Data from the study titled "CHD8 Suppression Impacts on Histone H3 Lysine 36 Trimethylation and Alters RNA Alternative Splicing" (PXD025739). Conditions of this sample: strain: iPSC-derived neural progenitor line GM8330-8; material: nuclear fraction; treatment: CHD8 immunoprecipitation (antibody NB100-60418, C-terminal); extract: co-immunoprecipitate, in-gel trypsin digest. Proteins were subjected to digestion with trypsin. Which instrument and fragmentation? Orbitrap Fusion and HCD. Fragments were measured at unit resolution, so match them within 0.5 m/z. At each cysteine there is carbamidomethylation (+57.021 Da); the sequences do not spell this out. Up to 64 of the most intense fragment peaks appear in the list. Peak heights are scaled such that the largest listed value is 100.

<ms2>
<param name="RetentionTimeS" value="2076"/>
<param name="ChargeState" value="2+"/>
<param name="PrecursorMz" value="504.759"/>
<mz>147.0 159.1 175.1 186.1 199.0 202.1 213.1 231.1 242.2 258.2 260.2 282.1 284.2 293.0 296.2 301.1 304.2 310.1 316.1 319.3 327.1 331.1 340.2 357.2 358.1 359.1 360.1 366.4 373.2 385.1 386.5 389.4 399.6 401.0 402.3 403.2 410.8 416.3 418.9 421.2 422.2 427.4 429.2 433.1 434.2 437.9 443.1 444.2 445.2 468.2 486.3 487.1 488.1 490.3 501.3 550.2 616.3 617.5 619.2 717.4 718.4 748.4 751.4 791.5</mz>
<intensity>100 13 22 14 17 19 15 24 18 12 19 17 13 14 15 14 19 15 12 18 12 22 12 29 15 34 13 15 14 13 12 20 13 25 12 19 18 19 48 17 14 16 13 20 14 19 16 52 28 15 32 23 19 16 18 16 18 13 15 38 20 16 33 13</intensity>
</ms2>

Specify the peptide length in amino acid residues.
It contains 8 residues.

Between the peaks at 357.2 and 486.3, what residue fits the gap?
The separation is 129.1, consistent with glutamate (E) at residue mass 129.0.

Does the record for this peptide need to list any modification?
No, none.

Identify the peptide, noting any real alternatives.
1. RTVEDFNK (probable)

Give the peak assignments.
{"147.0": "y1", "258.2": "b2", "340.2": "b3-NH3", "357.2": "b3", "468.2": "b4-H2O", "486.3": "b4", "748.4": "b6", "751.4": "y6"}